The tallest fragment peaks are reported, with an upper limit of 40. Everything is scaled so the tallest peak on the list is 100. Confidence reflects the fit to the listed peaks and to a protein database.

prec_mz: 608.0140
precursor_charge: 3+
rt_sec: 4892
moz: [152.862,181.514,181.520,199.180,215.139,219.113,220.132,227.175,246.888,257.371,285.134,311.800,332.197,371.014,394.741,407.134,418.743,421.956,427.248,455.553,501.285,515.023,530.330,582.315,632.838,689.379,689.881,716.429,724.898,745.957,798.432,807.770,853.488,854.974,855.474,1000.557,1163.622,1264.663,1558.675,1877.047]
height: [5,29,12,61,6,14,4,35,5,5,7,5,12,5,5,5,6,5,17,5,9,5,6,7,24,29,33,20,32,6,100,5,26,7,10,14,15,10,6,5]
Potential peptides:
1. LLFALTYFHSVLLER, 99%
Mods: none; Monoisotopic mass: 1821.0189 Da; Precursor mass error: +0.7 ppm; Cleavages seen: 10 of 14; Protein's organism: Chlamydomonas reinhardtii; Precursor neutral mass: 1821.020 Da; Order not fixed by the main ion series: S10-V11, L12-R15
Peak labels: a2 (199.18), internal LT (215.14), internal FA (219.11), b2 (227.18), internal FH (285.13), internal LFA (332.20), y7++ (427.25), y4 (530.33), y9++ (582.32), y10++ (632.84), y11++ (689.38), y11++ isotope (689.88), y6 (716.43), y12++ (724.90), y13++ (798.43), y7 (853.49), y14++ (854.97), y14++ isotope (855.47), y8 (1000.56), y9 (1163.62), y10 (1264.66)

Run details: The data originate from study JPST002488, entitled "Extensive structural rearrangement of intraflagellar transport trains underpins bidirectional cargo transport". Sampled organism(s): Chlamydomonas reinhardtii. The protein sample was treated with trypsin for digestion. Acquired on Orbitrap Eclipse.